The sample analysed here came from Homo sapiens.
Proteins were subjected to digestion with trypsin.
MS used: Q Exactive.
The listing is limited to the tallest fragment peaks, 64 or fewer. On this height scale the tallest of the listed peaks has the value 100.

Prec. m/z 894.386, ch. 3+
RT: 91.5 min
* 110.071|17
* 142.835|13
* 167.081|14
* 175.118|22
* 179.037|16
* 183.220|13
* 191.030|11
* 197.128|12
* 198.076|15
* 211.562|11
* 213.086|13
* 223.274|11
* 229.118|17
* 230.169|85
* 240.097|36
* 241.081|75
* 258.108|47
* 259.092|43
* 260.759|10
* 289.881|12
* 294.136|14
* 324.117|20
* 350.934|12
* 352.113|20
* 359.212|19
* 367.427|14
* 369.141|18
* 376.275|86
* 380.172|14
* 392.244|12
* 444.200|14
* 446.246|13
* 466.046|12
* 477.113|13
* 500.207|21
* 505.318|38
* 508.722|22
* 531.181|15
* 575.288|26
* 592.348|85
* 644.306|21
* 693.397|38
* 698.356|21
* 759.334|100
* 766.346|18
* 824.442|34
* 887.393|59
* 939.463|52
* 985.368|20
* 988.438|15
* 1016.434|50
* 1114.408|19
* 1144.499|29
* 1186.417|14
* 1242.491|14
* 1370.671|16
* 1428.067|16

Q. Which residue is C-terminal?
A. Lysine (K)

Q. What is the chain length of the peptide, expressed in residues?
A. Its length is 18 residues.

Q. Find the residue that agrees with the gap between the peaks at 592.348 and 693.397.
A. Here the gap is 101.049, a match for threonine (T) with its residue mass of 101.048.

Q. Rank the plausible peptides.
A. (tmt)-ESES(ph)DQEQEEEIDMTSEK(tmt) [firm, 99%]

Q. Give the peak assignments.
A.
b5-H3PO4: 759.334
y1: 376.275
y3: 592.348
tag ion: 230.169
int(EE-H2O): 241.081
b6-H3PO4: 887.393
y6: 939.463
b7-H3PO4: 1016.434
int(QE): 258.108
int(EE): 259.092
y4: 693.397
y2: 505.318
int(QE-H2O): 240.097
y5: 824.442
b8-H3PO4: 1144.499
b3: 575.288
b4-H3PO4: 644.306
b6: 985.368
b1: 359.212
b7: 1114.408
int(ID): 229.118
b2: 446.246

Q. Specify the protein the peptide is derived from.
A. Ankyrin-2 (ANK2, Q01484), residues 1458 to 1475.

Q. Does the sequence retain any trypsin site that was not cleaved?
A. No missed cleavages.

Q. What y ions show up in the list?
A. y1, y2, y3, y4, y5 and y6.